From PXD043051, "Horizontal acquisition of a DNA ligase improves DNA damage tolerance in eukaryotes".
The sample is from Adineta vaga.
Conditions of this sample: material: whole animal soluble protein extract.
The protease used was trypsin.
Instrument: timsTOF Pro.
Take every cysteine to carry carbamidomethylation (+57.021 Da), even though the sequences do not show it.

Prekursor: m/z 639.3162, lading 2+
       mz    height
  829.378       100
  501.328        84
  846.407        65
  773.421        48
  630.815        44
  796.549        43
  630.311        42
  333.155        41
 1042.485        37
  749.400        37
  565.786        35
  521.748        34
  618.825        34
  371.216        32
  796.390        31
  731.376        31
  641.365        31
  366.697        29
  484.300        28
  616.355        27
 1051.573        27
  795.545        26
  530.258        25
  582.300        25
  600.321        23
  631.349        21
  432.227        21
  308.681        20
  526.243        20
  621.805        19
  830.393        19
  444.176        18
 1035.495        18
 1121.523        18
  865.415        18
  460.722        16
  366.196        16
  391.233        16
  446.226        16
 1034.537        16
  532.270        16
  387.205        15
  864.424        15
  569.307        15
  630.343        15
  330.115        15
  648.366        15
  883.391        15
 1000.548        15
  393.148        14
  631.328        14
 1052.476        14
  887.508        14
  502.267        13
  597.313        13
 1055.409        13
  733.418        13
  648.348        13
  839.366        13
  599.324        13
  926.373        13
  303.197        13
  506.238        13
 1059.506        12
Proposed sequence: FANVDDDLGRR (0.99)
Modifications: none; Elemental formula: C53H84N18O19; Calculated mass: 1276.6160 Da; Matched intensity: 46%; Bonds covered: 7 of 10; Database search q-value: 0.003; Residues whose order the peaks leave open: L8-R11
Assignments: y4 = 501.328 | y5 = 616.355 | y5^2+ = 308.681 | y6 = 731.376 | y6^2+ = 366.196 | y7 = 846.407 | y9 = 1059.506 | y9^2+ = 530.258 | y10^2+ = 565.786 | b3 = 333.155 | b4 = 432.227 | y3-NH3 = 371.216 | y4-NH3 = 484.300 | y5-NH3 = 599.324 | y7-NH3 = 829.378 | y9-NH3 = 1042.485 | y9-NH3^2+ = 521.748 | precursor-H2O^2+ = 630.311 | int NVDD = 444.176 | precursor-H2O^2+ M+1 = 630.815